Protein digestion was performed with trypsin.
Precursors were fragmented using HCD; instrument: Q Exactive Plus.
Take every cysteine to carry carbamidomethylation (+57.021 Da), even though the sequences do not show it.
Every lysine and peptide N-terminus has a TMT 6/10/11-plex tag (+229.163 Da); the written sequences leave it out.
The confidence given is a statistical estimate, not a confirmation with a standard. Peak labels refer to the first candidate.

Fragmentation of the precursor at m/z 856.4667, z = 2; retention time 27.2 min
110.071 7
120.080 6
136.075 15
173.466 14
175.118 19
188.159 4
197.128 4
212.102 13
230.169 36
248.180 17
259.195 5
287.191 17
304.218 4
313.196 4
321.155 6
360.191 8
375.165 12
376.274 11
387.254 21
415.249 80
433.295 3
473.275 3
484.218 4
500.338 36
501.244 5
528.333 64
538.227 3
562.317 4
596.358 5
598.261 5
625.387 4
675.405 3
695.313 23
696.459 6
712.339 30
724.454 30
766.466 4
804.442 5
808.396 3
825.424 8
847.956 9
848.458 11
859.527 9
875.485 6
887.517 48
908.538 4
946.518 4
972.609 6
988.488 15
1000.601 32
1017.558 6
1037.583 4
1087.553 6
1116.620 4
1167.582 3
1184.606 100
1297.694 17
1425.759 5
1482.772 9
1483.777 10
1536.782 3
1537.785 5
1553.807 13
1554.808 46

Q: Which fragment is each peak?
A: 136.075 = immonium Y; 175.118 = y1+; 197.128 = int. PV; 212.102 = int. PN; 230.169 = cleaved tag; 259.195 = a1+; 287.191 = b1+; 321.155 = y2-NH3+; 360.191 = int. PVY; 375.165 = int. PNY; 387.254 = a2+; 415.249 = b2+; 473.275 = int. LPVY; 484.218 = y3-NH3+; 500.338 = a3+; 501.244 = y3+; 528.333 = b3+; 538.227 = int. PNYY; 598.261 = y4-NH3+; 625.387 = b4+; 695.313 = y5-NH3+; 696.459 = a5+; 712.339 = y5+; 724.454 = b5+; 808.396 = y6-NH3+; 825.424 = y6+; 847.956 = precursor-NH3++; 848.458 = precursor-NH3++ M+1; 859.527 = a6+; 887.517 = b6+; 972.609 = a7+; 988.488 = y7+; 1000.601 = b7+; 1087.553 = y8+; 1167.582 = y9-NH3+; 1184.606 = y9+; 1297.694 = y10+; 1425.759 = y11+

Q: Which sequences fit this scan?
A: GQLPVYIPNYYR
Certainty: confident
Alternative assignments: none in contention

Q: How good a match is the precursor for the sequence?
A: The computed m/z is 856.4721; the error is therefore -6.3 ppm.

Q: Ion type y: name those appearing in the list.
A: y1, y3, y5, y6, y7, y8, y9, y10 and y11.

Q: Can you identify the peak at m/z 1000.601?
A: The peak at m/z 1000.601 is assigned to b7+, which represents the first 7 residues (GQLPVYI), charge 1+.

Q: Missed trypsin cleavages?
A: Zero missed sites.